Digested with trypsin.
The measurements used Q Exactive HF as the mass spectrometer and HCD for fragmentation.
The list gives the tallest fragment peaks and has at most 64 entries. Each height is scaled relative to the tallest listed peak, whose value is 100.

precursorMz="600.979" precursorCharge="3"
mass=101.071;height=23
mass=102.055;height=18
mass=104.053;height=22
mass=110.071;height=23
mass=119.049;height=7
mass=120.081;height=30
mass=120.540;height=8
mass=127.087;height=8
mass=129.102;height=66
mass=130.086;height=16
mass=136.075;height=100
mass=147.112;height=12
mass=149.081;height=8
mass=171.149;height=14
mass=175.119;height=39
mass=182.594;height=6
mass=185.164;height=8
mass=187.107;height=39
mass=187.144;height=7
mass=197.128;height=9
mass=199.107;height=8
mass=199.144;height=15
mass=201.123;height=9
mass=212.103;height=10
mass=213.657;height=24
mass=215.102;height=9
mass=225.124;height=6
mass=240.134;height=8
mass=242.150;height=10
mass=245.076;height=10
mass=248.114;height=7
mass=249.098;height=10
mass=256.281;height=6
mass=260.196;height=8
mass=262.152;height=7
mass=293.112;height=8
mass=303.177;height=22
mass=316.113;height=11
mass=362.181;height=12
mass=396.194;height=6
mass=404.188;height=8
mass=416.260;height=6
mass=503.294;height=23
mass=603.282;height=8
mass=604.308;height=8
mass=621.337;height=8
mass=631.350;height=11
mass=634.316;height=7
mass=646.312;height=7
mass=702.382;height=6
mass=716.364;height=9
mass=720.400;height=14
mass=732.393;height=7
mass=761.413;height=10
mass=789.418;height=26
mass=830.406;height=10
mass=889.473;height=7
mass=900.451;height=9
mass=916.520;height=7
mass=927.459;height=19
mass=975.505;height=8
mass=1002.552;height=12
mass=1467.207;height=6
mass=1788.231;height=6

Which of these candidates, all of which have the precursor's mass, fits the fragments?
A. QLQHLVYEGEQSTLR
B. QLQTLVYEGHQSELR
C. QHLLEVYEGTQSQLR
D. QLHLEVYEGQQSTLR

C
Matched b and y ions by option: 3 for A, 4 for B, 8 for C and 6 for D.

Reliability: firm, 99%
Labelled peaks: 136.075 [imm. Y], 175.119 [y1], 789.418 [y7], 503.294 [y4], 101.071 [a1], 110.071 [imm. H], 102.055 [imm. E], 720.400 [b6], 362.181 [b3-NH3], 631.350 [y5], 249.098 [b2-NH3], 900.451 [y8-H2O], 621.337 [b5], 604.308 [b5-NH3], 646.312 [y11-H2O++], 732.393 [y6], 248.114 [b2-H2O], 702.382 [b6-H2O], 416.260 [y3]